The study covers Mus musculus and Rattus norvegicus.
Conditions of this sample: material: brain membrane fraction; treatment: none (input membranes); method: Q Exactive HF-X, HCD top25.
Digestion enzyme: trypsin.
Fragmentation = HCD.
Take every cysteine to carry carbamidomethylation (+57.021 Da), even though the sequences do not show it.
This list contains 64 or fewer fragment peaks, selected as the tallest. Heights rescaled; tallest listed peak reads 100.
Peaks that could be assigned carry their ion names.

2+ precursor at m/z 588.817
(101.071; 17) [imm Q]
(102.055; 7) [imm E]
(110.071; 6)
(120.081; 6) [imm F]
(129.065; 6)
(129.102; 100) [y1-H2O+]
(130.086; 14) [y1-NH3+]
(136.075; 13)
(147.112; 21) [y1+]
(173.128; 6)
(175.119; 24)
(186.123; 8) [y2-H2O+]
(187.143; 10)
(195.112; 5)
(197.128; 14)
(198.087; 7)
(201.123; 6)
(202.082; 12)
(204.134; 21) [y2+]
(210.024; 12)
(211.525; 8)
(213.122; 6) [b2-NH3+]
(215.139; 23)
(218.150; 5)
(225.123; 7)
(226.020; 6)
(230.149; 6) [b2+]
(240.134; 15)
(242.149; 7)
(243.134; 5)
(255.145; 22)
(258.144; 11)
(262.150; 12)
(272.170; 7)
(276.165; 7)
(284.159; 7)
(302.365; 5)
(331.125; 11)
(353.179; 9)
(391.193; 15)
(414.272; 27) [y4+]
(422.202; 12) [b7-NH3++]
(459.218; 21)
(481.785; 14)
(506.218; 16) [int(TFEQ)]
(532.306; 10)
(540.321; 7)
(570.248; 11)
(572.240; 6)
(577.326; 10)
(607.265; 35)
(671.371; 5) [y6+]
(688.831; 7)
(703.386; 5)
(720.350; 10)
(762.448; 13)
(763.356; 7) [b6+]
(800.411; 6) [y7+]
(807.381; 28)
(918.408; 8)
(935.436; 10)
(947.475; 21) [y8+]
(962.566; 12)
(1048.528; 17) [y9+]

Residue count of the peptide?
Number of residues: 10.

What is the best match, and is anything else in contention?
KTFEQEPLGK
Conf.: high, 99%

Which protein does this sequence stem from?
Netrin receptor UNC5C (Unc5c, O08747, Mus musculus), residues 167 to 176; number of other genes with the same peptide: 1.